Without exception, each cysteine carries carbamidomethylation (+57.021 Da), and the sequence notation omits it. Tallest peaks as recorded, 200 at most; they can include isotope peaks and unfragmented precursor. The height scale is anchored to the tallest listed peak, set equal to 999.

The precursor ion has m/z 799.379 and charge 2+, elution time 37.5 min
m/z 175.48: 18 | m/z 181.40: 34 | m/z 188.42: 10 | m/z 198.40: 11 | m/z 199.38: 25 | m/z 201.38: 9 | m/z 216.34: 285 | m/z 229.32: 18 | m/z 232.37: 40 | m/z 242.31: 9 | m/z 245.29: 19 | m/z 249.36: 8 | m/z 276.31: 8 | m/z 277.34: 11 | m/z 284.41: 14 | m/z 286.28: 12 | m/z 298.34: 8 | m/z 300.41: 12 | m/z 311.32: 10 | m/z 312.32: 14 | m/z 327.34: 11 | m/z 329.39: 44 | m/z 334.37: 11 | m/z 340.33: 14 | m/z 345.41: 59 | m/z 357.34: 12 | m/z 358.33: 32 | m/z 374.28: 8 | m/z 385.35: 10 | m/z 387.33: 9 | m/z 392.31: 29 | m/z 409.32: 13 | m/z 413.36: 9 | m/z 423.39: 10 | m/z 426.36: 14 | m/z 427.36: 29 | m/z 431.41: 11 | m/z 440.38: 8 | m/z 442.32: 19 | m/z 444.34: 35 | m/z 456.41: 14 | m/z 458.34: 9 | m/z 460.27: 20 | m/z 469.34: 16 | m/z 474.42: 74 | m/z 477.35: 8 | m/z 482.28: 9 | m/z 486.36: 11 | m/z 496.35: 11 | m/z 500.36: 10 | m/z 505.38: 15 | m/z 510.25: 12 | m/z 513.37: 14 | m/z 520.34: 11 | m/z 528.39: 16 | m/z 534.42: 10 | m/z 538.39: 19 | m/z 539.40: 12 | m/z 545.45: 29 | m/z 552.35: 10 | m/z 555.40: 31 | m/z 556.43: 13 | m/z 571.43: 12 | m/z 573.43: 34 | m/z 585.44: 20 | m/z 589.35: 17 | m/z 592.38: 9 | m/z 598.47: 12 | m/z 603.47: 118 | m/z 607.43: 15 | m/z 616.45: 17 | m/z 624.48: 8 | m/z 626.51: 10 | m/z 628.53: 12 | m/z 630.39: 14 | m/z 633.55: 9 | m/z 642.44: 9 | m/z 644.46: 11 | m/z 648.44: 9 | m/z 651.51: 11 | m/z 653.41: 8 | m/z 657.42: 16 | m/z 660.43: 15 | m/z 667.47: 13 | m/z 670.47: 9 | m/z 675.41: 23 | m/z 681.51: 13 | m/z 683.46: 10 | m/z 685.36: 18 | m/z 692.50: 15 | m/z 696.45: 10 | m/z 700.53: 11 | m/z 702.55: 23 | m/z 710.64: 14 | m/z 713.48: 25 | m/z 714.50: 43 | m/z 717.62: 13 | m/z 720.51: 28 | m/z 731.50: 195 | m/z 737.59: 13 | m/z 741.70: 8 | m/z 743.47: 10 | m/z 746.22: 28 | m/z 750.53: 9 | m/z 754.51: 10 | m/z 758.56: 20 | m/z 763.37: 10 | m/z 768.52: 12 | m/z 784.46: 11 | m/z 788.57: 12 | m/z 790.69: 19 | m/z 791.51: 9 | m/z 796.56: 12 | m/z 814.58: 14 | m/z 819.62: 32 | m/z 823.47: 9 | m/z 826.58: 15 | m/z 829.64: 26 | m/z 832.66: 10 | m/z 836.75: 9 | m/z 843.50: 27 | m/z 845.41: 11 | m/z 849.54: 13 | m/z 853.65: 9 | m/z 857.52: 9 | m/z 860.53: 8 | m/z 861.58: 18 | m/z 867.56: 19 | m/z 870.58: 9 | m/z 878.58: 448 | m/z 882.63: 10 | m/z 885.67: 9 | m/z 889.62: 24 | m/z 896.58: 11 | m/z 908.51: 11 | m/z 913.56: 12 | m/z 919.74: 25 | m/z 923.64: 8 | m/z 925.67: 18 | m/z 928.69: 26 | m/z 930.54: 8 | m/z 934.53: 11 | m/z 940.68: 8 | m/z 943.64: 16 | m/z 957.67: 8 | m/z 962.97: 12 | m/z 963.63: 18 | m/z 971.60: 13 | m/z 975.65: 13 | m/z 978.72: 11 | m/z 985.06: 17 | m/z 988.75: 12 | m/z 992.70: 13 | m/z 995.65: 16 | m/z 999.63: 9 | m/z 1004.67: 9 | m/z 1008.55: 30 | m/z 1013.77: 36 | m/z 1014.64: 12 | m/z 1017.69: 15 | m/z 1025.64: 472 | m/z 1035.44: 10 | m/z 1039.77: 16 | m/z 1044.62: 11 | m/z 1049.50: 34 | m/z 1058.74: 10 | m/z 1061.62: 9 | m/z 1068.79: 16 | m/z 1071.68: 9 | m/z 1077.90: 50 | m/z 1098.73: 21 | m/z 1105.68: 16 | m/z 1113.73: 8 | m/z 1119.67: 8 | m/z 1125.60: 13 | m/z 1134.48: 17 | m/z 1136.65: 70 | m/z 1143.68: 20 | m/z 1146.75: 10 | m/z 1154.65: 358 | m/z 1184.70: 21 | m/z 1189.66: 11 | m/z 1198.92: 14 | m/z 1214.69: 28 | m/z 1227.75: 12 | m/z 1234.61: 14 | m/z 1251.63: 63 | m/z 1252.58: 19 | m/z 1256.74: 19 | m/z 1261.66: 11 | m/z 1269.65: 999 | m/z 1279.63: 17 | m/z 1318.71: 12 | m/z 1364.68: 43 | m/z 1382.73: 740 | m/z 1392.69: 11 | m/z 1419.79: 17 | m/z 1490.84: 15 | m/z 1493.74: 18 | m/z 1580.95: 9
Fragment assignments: [(232.37, "y2 +GR"), (345.41, "y3 +L"), (474.42, "y4 +E"), (603.47, "y5 +E"), (731.50, "y6 +Q"), (878.58, "y7 +F"), (1025.64, "y8 +F"), (1154.65, "y9 +E"), (1269.65, "y10 +D"), (1382.73, "y11 +I"), (216.34, "b2 +SQ"), (329.39, "b3 +I"), (444.34, "b4 +D"), (573.43, "b5 +E"), (720.51, "b6 +F"), (713.48, "y6-H2O"), (714.50, "y6-NH3"), (1008.55, "y8-NH3"), (1136.65, "y9-H2O"), (1251.63, "y10-H2O"), (427.36, "b4-NH3"), (555.40, "b5-H2O"), (702.55, "b6-H2O"), (545.45, "a5"), (556.43, "b5-H2O M+1"), (1252.58, "y10-H2O M+1")]
Match: SQIDEFFQEELGR
Assignment confidence: high
Elemental formula: C70H104N18O25; Matched intensity: 64%; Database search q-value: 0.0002

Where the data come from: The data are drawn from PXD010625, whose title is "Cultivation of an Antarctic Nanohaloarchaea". The sample: run type: fraction series; organism: Candidatus Nanohaloarchaeum antarcticus with Halorubrum lacusprofundi (enrichment co-culture); material: cells (whole cell protein extract); extract: SDS-PAGE gel slice, in-gel trypsin digest; fraction: gel slice 52-95 kDa. The digestion used trypsin. What were the spectra measured on? Orbitrap Fusion Lumos. Expect fragment mass errors of up to 0.5 m/z.